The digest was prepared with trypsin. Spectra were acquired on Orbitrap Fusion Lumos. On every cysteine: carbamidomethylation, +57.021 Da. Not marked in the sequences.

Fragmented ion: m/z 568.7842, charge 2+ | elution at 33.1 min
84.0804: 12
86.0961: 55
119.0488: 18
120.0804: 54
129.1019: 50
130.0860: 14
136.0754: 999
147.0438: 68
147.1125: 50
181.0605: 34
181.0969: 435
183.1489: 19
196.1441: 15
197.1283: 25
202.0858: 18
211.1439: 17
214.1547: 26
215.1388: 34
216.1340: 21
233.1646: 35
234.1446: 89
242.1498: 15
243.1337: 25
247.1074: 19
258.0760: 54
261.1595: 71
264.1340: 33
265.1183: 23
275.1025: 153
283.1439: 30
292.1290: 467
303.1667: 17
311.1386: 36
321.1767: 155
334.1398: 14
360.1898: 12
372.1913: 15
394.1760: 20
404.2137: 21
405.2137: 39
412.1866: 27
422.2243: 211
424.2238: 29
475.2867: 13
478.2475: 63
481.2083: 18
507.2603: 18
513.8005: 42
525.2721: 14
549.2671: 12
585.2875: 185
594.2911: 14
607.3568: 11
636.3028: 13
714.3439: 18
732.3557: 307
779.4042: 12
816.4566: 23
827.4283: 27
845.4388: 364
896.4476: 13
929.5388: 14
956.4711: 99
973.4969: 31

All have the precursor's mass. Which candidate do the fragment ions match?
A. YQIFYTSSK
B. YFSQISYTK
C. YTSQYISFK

A
Count the b and y ions that match: 10 for A, 3 for B and 3 for C.

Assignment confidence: 99%
Peaks accounted for: 84.08 is imm. K-NH3, 86.10 is imm. L/I, 120.08 is imm. F, 129.10 is y1-H2O, 130.09 is y1-NH3, 136.08 is imm. Y, 147.11 is y1, 214.15 is int QI-CO, 216.13 is y2-H2O, 233.16 is int IF-CO, 234.14 is y2, 242.15 is int QI, 247.11 is int YT-H2O, 261.16 is int IF, 264.13 is a2, 265.12 is int YT, 275.10 is b2-NH3, 283.14 is int FY-CO, 292.13 is b2, 303.17 is y3-H2O, 311.14 is int FY, 321.18 is y3, 394.18 is int FYT-H2O, 404.21 is y4-H2O, 405.21 is b3, 412.19 is int FYT, 422.22 is y4, 424.22 is int IFY, 478.25 is y8-H2O++, 525.27 is int IFYT, 585.29 is y5, 714.34 is y6-H2O, 732.36 is y6, 827.43 is y7-H2O, 845.44 is y7, 956.47 is y8-NH3, 973.50 is y8